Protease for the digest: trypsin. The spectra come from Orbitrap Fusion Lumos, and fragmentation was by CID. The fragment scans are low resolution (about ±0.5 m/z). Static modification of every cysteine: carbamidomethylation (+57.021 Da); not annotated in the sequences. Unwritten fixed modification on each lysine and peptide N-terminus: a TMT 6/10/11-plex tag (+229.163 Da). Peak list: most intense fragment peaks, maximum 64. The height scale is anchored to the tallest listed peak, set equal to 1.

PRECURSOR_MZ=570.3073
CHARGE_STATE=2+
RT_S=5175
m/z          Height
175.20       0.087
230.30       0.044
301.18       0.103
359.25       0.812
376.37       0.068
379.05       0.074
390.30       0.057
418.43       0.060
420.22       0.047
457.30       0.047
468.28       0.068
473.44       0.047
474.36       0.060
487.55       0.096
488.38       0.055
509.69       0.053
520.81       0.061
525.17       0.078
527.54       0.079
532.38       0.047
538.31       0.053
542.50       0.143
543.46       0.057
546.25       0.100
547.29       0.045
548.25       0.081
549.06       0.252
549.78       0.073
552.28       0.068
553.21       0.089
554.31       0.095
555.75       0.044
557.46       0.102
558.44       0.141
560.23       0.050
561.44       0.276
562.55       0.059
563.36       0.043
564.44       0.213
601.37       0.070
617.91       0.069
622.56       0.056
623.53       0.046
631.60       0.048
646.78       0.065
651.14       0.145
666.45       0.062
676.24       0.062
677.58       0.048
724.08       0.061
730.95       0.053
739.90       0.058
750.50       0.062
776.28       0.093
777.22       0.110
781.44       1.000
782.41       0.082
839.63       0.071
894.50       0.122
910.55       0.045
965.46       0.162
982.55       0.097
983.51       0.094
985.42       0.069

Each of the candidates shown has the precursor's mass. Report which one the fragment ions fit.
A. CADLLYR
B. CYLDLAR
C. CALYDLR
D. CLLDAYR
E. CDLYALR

Option B: CYLDLAR.

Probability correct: 0.98
Annotated peaks: 175.20 y1 | 359.25 y3 | 390.30 b1 | 457.30 y4-17 | 474.36 y4 | 553.21 b2 | 561.44 prec-18(2+) | 666.45 b3 | 750.50 y6 | 781.44 b4 | 782.41 b4 iso1 | 894.50 b5 | 965.46 b6